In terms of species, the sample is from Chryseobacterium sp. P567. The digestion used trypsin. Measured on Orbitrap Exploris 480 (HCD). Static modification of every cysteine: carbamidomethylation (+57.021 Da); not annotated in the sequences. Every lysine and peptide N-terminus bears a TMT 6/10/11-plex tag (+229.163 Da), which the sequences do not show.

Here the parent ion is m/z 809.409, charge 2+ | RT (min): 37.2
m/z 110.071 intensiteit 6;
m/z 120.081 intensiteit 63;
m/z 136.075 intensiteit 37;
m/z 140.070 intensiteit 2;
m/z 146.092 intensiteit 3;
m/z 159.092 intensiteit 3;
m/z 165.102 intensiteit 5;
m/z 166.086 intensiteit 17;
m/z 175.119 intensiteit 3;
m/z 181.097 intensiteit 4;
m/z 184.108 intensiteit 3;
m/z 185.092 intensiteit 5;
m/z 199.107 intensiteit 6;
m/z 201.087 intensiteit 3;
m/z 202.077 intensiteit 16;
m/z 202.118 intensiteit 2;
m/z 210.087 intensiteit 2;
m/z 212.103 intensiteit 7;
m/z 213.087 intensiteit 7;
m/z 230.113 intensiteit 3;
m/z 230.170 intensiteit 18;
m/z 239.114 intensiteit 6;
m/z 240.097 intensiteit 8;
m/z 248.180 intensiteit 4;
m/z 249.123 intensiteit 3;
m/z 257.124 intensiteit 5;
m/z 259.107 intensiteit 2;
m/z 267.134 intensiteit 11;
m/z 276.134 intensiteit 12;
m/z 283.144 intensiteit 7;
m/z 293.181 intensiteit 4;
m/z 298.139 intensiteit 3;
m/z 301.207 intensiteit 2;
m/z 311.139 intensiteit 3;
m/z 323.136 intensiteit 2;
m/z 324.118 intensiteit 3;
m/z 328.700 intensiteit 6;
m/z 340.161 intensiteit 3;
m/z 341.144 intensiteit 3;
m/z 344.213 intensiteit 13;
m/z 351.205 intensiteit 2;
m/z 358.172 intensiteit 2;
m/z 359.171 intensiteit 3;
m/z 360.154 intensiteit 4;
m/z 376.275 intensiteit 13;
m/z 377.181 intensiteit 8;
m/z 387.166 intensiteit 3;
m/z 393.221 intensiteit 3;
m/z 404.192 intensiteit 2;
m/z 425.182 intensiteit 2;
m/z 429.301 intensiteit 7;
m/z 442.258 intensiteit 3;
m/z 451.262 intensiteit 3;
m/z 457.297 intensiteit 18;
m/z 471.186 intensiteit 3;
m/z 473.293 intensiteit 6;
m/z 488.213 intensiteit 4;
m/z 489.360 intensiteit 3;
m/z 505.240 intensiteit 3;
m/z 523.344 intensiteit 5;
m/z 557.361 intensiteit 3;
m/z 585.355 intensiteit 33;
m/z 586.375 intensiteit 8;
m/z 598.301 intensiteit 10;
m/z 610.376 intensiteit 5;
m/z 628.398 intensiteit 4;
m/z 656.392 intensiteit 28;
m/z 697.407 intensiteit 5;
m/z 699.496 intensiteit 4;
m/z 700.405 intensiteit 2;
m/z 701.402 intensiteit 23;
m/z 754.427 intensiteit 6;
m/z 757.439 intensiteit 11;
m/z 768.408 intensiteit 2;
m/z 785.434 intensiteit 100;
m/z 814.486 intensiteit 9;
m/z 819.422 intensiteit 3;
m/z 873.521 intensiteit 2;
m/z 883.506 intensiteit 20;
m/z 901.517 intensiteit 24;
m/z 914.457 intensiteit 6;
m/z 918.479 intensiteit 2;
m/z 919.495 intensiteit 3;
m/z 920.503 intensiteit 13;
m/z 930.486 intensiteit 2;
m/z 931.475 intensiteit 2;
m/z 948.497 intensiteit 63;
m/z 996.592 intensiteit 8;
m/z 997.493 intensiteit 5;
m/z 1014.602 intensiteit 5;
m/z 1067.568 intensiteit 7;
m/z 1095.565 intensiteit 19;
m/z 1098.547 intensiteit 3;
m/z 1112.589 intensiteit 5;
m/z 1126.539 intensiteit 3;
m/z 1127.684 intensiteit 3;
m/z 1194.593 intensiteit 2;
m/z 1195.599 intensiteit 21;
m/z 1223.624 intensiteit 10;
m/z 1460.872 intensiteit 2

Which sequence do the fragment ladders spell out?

Charge 2+ and m/z 809.409 put the neutral mass of the precursor at 1616.803 Da.

The b ions, taken from the N-terminus, build up from a proton (1.007):
b1 344.213: +343.206 = N with the terminal +229.16
b2 457.297: +113.084 = L/I
b3 585.355: +128.058 = Q
b4 656.392: +71.037 = A
b5 785.434: +129.042 = E
b6 948.497: +163.063 = Y
b7 1095.565: +147.068 = F
b8 1223.624: +128.059 = Q
Last b ion to MH+ minus water: 376.18 = an unread stretch

Sequence with mass gaps: NLQAEYFQ{376.18}. Each L may be isoleucine.

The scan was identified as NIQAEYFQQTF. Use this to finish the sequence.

Gap 376.18 -> QTF (376.175)
The peptide's calculated mass is 1616.804 Da.

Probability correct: 0.99
Ions assigned: immonium F at 120.081, immonium Y at 136.075, y1 at 166.086, internal AE at 201.087, internal QT-CO at 202.118, internal QT-H2O at 212.103, internal QT at 230.113, intact tag at 230.170, y2-H2O at 249.123, internal QQ at 257.124, y2 at 267.134, internal FQ at 276.134, internal YF-CO at 283.144, internal YF at 311.139, internal QQT-H2O at 340.161, b1 at 344.213, internal QQT at 358.172, y3-H2O at 377.181, internal FQQ at 404.192, a2 at 429.301, b2 at 457.297, y4-H2O at 505.240, a3 at 557.361, b3 at 585.355, a4 at 628.398, b4 at 656.392, a5 at 757.439, b5-NH3 at 768.408, b5 at 785.434, a6 at 920.503, b6-H2O at 930.486, b6-NH3 at 931.475, b6 at 948.497, a7 at 1067.568, b7 at 1095.565, b8 at 1223.624